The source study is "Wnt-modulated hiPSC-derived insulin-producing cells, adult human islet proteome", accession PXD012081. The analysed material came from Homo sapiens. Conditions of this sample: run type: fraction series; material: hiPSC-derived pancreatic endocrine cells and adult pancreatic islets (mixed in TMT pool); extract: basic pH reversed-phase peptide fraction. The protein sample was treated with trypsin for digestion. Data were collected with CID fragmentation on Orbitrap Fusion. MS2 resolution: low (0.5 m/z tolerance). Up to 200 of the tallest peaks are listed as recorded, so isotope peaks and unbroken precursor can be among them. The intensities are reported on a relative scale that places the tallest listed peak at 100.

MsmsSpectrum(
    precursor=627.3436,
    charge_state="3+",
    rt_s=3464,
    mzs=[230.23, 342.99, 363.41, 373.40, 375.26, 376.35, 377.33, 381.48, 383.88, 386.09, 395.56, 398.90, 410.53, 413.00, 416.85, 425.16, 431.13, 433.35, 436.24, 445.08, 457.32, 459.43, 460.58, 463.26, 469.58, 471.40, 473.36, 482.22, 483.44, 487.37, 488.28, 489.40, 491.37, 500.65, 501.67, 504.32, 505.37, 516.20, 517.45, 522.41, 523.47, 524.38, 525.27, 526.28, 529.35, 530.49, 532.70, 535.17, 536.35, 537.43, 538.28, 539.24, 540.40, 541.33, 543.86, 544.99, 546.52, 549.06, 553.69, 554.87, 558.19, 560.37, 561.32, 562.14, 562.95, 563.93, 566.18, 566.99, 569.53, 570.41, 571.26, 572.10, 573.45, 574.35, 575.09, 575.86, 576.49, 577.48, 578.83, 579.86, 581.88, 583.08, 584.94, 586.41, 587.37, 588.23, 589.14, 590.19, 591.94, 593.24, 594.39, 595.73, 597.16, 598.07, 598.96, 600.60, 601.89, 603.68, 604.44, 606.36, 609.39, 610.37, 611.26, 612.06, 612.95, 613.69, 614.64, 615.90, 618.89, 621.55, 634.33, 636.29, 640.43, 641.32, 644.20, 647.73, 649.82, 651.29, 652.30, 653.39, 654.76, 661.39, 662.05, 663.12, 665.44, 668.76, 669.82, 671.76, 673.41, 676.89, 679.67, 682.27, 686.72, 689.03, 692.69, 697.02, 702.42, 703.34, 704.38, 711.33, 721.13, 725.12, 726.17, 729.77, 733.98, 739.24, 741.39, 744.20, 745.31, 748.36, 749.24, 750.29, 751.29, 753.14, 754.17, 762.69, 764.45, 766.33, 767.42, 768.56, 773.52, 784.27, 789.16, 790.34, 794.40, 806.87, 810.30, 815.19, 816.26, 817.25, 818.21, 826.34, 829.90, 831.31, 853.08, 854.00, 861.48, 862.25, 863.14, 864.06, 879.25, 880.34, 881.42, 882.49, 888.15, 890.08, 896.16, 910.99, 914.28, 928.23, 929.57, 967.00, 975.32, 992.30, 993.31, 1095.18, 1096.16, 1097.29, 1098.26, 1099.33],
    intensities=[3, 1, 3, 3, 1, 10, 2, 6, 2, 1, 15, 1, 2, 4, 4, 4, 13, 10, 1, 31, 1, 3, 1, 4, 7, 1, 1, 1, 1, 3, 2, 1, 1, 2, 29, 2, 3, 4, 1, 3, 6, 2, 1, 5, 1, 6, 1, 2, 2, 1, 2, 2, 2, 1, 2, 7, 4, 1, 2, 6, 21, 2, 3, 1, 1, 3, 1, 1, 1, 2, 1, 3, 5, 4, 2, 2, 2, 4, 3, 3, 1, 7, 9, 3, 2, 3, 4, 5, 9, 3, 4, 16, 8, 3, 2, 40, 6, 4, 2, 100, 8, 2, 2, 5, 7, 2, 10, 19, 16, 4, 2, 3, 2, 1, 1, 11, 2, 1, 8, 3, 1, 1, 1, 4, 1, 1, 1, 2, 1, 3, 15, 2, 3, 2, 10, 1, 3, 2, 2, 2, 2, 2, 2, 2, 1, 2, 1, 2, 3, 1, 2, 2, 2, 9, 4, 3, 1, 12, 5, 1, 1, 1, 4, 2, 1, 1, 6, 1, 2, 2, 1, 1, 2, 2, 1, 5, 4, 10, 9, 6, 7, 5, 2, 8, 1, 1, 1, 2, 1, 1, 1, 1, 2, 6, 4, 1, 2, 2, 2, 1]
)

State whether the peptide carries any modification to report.
Yes, a TMT 6/10/11-plex tag on the N-terminus, oxidation on M3, oxidation on M10 and a TMT 6/10/11-plex tag on K11.

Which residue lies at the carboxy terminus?
Lysine (K).

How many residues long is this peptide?
11 residues in total.

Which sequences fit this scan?
[+229.1629]-FQM[+15.9949]HVLLNEM[+15.9949]K[+229.1629] [99%]

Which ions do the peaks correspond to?
445.08,b5++
501.67,b6++
558.19,b7++
679.67,b9++ or y9-H2O++
395.56,b4++
431.13,y5-H2O++
766.33,y4
376.35,y1
614.64,y8++ or b8++
753.14,b10++
767.42,y4 isotope